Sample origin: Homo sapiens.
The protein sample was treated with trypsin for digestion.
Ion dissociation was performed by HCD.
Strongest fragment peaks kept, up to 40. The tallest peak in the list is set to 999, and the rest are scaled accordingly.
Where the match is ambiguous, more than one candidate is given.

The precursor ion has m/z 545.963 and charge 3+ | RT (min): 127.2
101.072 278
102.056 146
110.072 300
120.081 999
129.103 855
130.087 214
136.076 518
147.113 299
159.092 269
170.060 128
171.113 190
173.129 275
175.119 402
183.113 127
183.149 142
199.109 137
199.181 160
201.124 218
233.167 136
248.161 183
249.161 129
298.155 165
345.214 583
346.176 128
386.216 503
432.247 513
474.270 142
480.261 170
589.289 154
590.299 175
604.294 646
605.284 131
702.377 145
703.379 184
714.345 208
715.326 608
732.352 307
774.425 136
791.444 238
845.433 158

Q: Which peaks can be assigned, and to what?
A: Q immonium 101.072, y1-18 129.103, y1-17 130.087, Y immonium 136.076, y1 147.113, W immonium 159.092, internal PT-28 171.113, internal SI-28 173.129, internal SI-18 183.113, internal PT 199.109, internal SI 201.124, y2 248.161, b2-17 298.155, y3 345.214, y4 432.247, y6 604.294, y7-18 714.345, y7-17 715.326, y7 732.352, b6-17 774.425, b6 791.444, y8 845.433

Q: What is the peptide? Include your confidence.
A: WKLYSILQGDSPTK - 99%

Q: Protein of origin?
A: U2 snRNP-associated SURP motif-containing protein (U2SURP, O15042), residues 475 to 488.

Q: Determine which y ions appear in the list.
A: y1, y2, y3, y4, y6, y7 and y8.